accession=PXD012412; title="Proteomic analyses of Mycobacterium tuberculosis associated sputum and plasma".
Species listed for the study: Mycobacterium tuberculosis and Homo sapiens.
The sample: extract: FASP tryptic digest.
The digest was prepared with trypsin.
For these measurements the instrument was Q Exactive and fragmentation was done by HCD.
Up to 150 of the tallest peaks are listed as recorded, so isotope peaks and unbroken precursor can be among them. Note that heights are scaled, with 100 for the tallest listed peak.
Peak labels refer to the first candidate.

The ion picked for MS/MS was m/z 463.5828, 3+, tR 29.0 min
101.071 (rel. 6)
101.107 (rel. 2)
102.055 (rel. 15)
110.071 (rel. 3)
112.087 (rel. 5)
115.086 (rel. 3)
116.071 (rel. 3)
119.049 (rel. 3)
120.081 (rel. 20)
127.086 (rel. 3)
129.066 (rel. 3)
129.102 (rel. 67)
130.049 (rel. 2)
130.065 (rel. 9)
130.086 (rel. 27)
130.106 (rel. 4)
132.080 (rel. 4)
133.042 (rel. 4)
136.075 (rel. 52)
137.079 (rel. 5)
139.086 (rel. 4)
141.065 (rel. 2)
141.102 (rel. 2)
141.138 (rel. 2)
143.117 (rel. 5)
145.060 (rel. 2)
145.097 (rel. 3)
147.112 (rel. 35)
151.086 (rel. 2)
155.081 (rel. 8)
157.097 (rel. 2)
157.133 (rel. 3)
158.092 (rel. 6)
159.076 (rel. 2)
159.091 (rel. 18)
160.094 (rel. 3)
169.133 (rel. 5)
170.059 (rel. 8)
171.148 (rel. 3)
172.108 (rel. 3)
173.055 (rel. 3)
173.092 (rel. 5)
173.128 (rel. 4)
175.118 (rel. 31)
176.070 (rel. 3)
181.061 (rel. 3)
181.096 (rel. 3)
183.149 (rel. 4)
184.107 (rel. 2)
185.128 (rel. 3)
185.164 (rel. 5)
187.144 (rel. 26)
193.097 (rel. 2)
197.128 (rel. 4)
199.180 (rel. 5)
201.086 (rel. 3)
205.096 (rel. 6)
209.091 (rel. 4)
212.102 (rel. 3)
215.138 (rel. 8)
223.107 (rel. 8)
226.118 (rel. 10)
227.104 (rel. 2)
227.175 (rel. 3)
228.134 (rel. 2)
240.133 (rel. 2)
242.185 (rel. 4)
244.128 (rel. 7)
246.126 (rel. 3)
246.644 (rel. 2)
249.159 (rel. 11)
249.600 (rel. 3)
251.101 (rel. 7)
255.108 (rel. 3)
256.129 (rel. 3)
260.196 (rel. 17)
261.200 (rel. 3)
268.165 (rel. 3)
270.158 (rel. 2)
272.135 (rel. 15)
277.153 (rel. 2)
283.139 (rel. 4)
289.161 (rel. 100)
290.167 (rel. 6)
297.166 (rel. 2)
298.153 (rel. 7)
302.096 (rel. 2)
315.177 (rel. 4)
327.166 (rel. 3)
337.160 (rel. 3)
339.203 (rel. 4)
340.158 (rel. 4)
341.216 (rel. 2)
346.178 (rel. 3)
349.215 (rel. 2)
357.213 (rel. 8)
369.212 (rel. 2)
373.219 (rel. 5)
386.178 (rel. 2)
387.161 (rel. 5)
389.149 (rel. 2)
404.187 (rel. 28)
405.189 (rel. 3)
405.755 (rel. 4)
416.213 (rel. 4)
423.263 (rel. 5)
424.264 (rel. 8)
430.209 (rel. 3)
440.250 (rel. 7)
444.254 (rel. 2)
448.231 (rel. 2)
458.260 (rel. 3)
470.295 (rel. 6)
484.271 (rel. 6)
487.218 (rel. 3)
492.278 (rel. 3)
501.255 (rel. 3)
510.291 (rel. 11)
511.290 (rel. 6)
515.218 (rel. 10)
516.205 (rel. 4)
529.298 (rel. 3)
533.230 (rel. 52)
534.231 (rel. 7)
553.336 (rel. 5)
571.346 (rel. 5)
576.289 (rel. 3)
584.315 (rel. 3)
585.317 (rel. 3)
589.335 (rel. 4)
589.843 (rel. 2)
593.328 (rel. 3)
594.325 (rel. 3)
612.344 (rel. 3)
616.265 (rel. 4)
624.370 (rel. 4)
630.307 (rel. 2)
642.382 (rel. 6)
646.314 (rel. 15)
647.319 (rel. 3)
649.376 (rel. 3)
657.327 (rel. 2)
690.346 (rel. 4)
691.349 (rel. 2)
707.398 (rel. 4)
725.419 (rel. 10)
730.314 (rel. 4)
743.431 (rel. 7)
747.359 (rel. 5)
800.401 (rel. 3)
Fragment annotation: 175.12: y1 | 289.16: y2 | 404.19: y3 | 533.23: y4 | 646.31: y5 | 747.36: y6 | 244.13: b2 | 357.21: b3 | 470.30: b4 | 571.35: b5 | 642.38: b6 | 743.43: b7 | 158.09: y1-NH3 | 272.14: y2-NH3 | 386.18: y3-H2O | 387.16: y3-NH3 | 515.22: y4-H2O | 516.21: y4-NH3 | 226.12: b2-H2O | 227.10: b2-NH3 | 339.20: b3-H2O | 553.34: b5-H2O | 624.37: b6-H2O | 725.42: b7-H2O | 484.27: b9-H2O++ | 101.11: imm(K) | 102.06: imm(E) | 112.09: imm(R-NH3) | 290.17: y2 M+1 | 405.19: y3 M+1 | 534.23: y4 M+1 | 647.32: y5 M+1
Proposed sequence: DKILTATIEN[+0.9840]NR
Posterior probability: 98%
Molecular formula: C58H101N17O22 | Monoisotopic mass: 1387.7307 Da | Precursor mass error: -3.0 ppm | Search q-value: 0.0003 | From protein: Keratin, type I cytoskeletal 13 (KRT13, P13646) | Measured neutral mass: 1387.727 Da